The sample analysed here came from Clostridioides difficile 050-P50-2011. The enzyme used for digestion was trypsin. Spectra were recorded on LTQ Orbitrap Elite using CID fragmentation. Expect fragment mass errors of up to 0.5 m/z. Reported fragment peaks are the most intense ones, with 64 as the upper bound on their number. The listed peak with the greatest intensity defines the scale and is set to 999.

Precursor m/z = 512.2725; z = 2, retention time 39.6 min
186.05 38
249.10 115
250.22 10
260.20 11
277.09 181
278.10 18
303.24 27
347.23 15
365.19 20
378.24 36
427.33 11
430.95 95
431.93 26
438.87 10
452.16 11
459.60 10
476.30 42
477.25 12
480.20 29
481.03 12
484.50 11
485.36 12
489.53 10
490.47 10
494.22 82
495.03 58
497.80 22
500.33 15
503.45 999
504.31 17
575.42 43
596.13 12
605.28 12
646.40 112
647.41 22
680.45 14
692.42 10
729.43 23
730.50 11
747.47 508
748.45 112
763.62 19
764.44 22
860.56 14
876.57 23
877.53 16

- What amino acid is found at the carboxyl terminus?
  Lysine [K].

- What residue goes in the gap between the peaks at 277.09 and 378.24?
  With a residue mass of 101.05, threonine (T) matches the gap of 101.15.

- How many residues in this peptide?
  The peptide has 9 residues.

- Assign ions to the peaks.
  {"y4": 476.30, "y5": 575.42, "y6": 646.40, "y7": 747.47, "y8": 876.57, "b2": 277.09, "b3": 378.24, "y7-H2O": 729.43, "a2": 249.10, "precursor-H2O++": 503.45, "y4 M+1": 477.25, "y6 M+1": 647.41, "y7 M+1": 748.45}

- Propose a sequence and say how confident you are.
  FETAVEISK, probability 0.98

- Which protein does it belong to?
  N-acetylmuramoyl-L-alanine amidase,autolysin (lytC_17, A0AAX3H317), residues 177 to 185; the same sequence is also encoded elsewhere (other genes: 3).

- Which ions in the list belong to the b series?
  b2 and b3.

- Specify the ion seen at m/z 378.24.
  You are looking at b3 at m/z 378.24, which corresponds to the first 3 residues (FET), charge 1+.

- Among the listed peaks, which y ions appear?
  y4, y5, y6, y7 and y8.